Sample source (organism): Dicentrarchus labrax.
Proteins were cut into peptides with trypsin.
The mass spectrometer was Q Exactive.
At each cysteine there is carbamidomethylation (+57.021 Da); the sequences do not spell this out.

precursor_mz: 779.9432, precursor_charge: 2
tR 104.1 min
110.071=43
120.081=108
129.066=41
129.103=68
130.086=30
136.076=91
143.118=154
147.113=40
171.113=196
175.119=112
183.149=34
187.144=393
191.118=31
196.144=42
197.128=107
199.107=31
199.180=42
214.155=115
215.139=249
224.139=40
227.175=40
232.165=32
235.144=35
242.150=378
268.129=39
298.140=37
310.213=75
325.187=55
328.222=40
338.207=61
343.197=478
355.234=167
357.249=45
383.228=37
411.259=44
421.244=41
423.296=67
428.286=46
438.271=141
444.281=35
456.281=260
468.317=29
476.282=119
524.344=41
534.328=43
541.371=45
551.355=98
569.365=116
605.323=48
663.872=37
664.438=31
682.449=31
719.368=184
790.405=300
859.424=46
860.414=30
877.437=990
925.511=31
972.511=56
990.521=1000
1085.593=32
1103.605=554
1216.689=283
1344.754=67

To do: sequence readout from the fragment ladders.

The precursor is at m/z 779.9432, its charge is 2+, and its neutral mass is 1557.872 Da.

y series from the C-terminal end, starting value H2O + H+ (19.018):
y1 175.119: +156.101 = R
y? 476.282: +301.163 = an open gap
y? 605.323: +129.041 = E
y? 719.368: +114.045 = N
y? 790.405: +71.037 = A
y? 877.437: +87.032 = S
y? 990.521: +113.084 = L/I
y? 1103.605: +113.084 = L/I
y? 1216.689: +113.084 = L/I
y? 1344.754: +128.065 = Q
Interval from the last y ion to the full peptide (MH+): 214.13 = possibly L/I + T

b ions in order from the N-terminus, measured from a proton (1.007):
b2 215.139: +214.132 = possibly L/I + T
b3 343.197: +128.058 = Q
b4 456.281: +113.084 = L/I
b5 569.365: +113.084 = L/I
b6 682.449: +113.084 = L/I

Partial sequence: {214.132}QLLLSANE{301.163}R. L is written for L/I.

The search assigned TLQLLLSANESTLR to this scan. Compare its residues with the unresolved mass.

TL weighs 214.132, for the gap of 214.132.
STL weighs 301.164, for the gap of 301.163.
Its calculated mass is 1557.873 Da, and the precursor gives 1557.872.

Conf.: very high
Interpreted peaks: 175.119 = y1, 187.144 = a2, 197.128 = b2-H2O, 199.180 = int(LL-CO), 214.155 = int(LQ-CO), 215.139 = b2, 227.175 = int(LL), 242.150 = int(LQ), 325.187 = b3-H2O, 343.197 = b3, 355.234 = int(LQL), 428.286 = a4, 438.271 = b4-H2O, 456.281 = b4, 468.317 = int(LQLL), 476.282 = y4, 541.371 = a5, 551.355 = b5-H2O, 569.365 = b5, 605.323 = y5, 663.872 = y12-H2O^2, 664.438 = b6-H2O, 682.449 = b6, 719.368 = y6, 790.405 = y7, 859.424 = y8-H2O, 860.414 = y8-NH3, 877.437 = y8, 972.511 = y9-H2O, 990.521 = y9, 1085.593 = y10-H2O, 1103.605 = y10, 1216.689 = y11, 1344.754 = y12